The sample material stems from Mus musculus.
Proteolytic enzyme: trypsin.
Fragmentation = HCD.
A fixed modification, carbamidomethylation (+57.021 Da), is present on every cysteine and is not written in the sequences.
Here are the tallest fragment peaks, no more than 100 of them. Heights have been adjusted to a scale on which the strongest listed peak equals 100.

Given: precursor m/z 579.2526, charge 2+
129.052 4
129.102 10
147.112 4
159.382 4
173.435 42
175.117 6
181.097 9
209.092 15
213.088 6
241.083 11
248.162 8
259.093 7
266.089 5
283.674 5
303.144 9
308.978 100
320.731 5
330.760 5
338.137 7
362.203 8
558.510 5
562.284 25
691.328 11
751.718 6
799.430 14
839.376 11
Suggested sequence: (-17.03)-QPEEEAENTK
Conf.: near certain
Modified residues: cyclisation to pyroglutamate on the N-terminus; Elemental formula: C47H72N12O22; Monoisotopic mass: 1156.4884 Da; Mass error: +1.9 ppm; Share of listed intensity explained: 28%; Source protein: Pericentriolar material 1 protein (Pcm1, Q9R0L6); Location: 1196-1205; Protein's organism: Mus musculus; Neutral mass: 1156.491 Da; Order taken from the database: Q1-P2, A6-E7
Fragment assignments: 562.284 is y5 | 209.092 is b2 | 691.328 is y6 | 129.102 is y1-H2O | 181.097 is a2 | 362.203 is y3 | 248.162 is y2 | 338.137 is b3 | 147.112 is y1